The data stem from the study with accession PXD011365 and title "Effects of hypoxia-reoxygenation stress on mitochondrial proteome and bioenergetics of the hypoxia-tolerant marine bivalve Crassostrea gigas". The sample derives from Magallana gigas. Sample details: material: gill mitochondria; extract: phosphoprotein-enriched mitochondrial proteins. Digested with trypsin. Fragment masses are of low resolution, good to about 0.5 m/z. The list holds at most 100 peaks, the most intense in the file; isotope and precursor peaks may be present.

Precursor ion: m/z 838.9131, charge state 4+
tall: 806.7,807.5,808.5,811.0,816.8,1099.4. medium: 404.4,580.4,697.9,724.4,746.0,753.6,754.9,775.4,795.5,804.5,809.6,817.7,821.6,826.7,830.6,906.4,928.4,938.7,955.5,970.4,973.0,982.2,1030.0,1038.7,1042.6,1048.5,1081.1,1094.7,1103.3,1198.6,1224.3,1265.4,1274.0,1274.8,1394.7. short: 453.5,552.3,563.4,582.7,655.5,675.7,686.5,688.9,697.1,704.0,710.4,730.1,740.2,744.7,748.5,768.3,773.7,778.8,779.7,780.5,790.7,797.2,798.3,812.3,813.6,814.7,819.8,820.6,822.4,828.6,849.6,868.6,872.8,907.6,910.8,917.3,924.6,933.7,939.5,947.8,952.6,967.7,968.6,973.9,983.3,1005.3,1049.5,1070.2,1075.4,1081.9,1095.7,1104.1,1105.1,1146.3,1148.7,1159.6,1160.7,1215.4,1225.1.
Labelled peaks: 404.4 = y7²⁺, 710.4 = y6, 753.6 = b14²⁺, 807.5 = y7, 808.5 = y7 M+1, 906.4 = y8, 907.6 = y8 M+1, 924.6 = y16²⁺, 938.7 = b17²⁺, 973.0 = b18-H2O²⁺, 982.2 = b18²⁺, 1038.7 = b19²⁺, 1048.5 = y28³⁺, 1103.3 = b20²⁺, 1148.7 = y10, 1224.3 = b22²⁺, 1274.0 = b23²⁺
Proposed peptide: IPETLENEHTGNAVQQNSIENQVPPETHVK
P(correct): 98%
Runners-up: none close
Modifications: none; Molecular formula: C142H226N42O52; Cleavages seen: 9 of 29; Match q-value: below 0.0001; Protein match: Protein lap4 (CGI_10025025, K1QIL3); Protein positions: 1436-1465; Residues the ladder does not order: I1-P2, E3-V14, Q15-N17, N21-Q22, P25-K30